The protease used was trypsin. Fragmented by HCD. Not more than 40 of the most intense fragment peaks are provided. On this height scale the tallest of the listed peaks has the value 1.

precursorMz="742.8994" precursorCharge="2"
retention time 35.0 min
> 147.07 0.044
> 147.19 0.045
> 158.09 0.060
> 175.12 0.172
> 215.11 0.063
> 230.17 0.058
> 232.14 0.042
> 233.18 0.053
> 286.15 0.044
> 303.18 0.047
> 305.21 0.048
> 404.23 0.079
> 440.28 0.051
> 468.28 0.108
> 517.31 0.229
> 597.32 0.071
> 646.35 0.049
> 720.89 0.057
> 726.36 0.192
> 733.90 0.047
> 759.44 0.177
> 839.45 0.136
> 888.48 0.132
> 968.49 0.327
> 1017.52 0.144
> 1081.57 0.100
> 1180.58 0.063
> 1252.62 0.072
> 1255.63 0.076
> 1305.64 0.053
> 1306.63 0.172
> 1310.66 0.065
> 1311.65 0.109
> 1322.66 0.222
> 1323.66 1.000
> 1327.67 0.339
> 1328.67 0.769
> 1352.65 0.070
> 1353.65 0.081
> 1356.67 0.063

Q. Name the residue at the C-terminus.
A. It is arginine (R).

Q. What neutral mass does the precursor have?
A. (m/z − 1.00728) × 2 = 1483.784 Da.

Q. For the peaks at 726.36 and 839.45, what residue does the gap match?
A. A difference of 113.09 is observed; it matches leucine or isoleucine (L/I), residue mass 113.08.

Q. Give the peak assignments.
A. 175.12 y1 +R | 232.14 y2 +G | 303.18 y3 +A | 404.23 y4 +T | 517.31 y5 +I | 646.35 y6 +Q(+0.98) | 759.44 y7 +L | 888.48 y8 +E | 1017.52 y9 +E | 468.28 b1 +(+304.21)-Y | 597.32 b2 +E | 726.36 b3 +E | 839.45 b4 +L | 968.49 b5 +Q(+0.98) | 1081.57 b6 +I | 158.09 y1-17 | 215.11 y2-17 | 286.15 y3-17 | 440.28 a1 | 733.90 p-18^2 | 305.21 whole tag

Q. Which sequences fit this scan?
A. (+304.21)-YEELQ(+0.98)ITAGR [high]

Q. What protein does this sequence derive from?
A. Keratin, type II cytoskeletal 6B (KRT6B, P04259, Homo sapiens), residues 360 to 369 (not unique: other genes encoding it, 1).